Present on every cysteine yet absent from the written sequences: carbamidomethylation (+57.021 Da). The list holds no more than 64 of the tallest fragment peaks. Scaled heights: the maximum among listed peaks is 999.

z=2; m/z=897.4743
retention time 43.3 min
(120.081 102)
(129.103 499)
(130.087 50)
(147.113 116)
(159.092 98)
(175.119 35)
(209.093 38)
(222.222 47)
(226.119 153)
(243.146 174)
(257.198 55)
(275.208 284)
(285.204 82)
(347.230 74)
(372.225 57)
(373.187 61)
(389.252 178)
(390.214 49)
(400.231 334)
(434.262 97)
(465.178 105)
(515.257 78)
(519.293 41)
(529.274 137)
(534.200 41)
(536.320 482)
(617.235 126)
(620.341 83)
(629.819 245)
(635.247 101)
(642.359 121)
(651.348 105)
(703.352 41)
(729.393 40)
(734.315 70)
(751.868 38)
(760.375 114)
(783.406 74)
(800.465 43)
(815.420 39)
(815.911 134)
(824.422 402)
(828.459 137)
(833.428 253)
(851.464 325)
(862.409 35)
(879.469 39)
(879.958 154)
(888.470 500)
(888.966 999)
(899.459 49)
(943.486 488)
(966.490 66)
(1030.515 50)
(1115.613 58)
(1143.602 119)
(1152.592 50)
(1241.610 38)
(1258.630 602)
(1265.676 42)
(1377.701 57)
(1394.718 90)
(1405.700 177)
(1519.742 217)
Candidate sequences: {"RKDEISVDSLDFNKK": "99%"}
PTMs: none
Precursor mass error: +1.2 ppm
Explained intensity: 81%
Backbone bonds with an ion: 13 of 14
Protein's organism: Homo sapiens
Order not shown by the fragments: R1-K2
Marked peaks: 120.081 -> imm. F, 129.103 -> y1-H2O, 130.087 -> y1-NH3, 147.113 -> y1, 243.146 -> internal-NK, 257.198 -> y2-H2O, 275.208 -> y2, 285.204 -> b2, 372.225 -> y3-NH3, 389.252 -> y3, 390.214 -> internal-FNK, 400.231 -> b3, 519.293 -> y4-NH3, 529.274 -> b4, 536.320 -> y4, 629.819 -> b11++, 642.359 -> b5, 651.348 -> y5, 703.352 -> b12++, 729.393 -> b6, 751.868 -> b13-NH3++, 760.375 -> b13++, 800.465 -> a7, 815.420 -> b14-H2O++, 815.911 -> b14-NH3++, 824.422 -> b14++, 828.459 -> b7, 851.464 -> y7, 888.470 -> p-H2O++, 888.966 -> p-NH3++, 943.486 -> b8, 966.490 -> y8, 1030.515 -> b9, 1115.613 -> a10, 1143.602 -> b10, 1152.592 -> y10, 1241.610 -> b11-NH3, 1258.630 -> b11, 1265.676 -> y11, 1377.701 -> y12-NH3, 1394.718 -> y12, 1405.700 -> b12, 1519.742 -> b13

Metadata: The origin of the sample is Homo sapiens. The sample: material: bladder tissue; method: LC-MS/MS, Q Exactive HF. The digesting enzyme was trypsin. Fragmented using HCD.